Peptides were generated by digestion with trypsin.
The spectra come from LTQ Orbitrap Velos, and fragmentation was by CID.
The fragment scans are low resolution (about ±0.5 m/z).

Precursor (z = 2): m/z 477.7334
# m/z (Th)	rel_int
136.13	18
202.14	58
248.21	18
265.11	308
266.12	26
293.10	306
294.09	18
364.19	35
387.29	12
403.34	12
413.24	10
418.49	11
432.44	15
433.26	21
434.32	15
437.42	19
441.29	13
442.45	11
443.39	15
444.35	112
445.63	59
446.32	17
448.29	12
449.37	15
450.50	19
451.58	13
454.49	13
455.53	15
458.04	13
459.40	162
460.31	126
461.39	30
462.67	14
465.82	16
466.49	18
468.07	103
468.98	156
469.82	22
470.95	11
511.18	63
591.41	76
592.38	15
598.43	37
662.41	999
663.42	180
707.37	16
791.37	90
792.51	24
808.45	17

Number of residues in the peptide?
The peptide is 8 residues long.

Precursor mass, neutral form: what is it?
953.452 Da, found by subtracting 1.00728 from the m/z and multiplying the difference by 2.

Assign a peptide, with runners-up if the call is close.
YEAM[Oxidation]PVTK, probability 99%

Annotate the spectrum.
{"265.11": "a2", "293.10": "b2", "364.19": "b3", "444.35": "y4", "468.98": "parent-H2O++", "511.18": "b4", "591.41": "y5", "592.38": "y5 13C", "662.41": "y6", "663.42": "y6 13C", "791.37": "y7", "792.51": "y7 13C"}

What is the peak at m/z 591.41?
The identity of the m/z 591.41 peak is y5: the last 5 residues (MPVTK), charge 1+.

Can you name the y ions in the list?
y4, y5, y6 and y7.